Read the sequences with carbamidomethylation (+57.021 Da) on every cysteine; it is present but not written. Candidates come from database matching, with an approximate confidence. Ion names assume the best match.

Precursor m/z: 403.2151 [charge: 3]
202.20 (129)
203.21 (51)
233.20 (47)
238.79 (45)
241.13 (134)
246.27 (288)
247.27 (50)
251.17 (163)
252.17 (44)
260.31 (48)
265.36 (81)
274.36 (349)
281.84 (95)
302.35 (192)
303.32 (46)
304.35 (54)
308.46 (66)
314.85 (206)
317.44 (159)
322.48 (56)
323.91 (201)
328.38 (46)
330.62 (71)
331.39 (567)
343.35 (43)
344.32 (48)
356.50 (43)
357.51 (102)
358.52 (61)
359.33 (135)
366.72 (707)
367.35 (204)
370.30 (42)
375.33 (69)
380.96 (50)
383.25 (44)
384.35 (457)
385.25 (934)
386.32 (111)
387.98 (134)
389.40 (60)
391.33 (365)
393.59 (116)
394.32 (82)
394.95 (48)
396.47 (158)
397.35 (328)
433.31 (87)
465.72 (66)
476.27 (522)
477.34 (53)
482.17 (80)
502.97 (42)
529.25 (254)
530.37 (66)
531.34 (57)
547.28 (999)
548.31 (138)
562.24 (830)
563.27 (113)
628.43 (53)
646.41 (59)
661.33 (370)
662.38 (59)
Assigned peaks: 547.28 -> y5; 562.24 -> b4; 366.72 -> b6 2+; 331.39 -> b5 2+; 476.27 -> y4; 661.33 -> b5; 274.36 -> y5 2+; 397.35 -> p-H2O 3+; 323.91 -> y6 2+; 548.31 -> y5 iso1; 563.27 -> b4 iso1; 281.84 -> b4 2+; 433.31 -> b3; 646.41 -> y6; 662.38 -> b5 iso1; 477.34 -> y4 iso1; 260.31 -> y2
First choice: RFEEVASEIK
How sure: 99%
Other contenders: none found
Calculated monoisotopic mass: 1206.6245 Da
Precursor error: -0.8 ppm
Backbone bonds with an ion: 5 of 9
Source protein: Chaperone protein DnaK (dnaK, P0C922)
Residues: 76-85
Protein's organism: Borreliella burgdorferi
Observed mass: 1206.623 Da
Order not shown by the fragments: R1-E3, S7-E8, I9-K10

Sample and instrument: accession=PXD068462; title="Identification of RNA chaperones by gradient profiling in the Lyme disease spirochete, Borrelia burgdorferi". Species sampled: Borreliella burgdorferi. The sample: run type: fraction series; strain: B31-5A4; material: cell lysate; medium: BSK-II medium; extract: glycerol gradient 10-40% fraction; fraction: fraction 1. Proteins were proteolysed with trypsin. Instrument: LTQ Orbitrap Velos (fragmentation by CID). Fragment masses are of low resolution, good to about 0.5 m/z.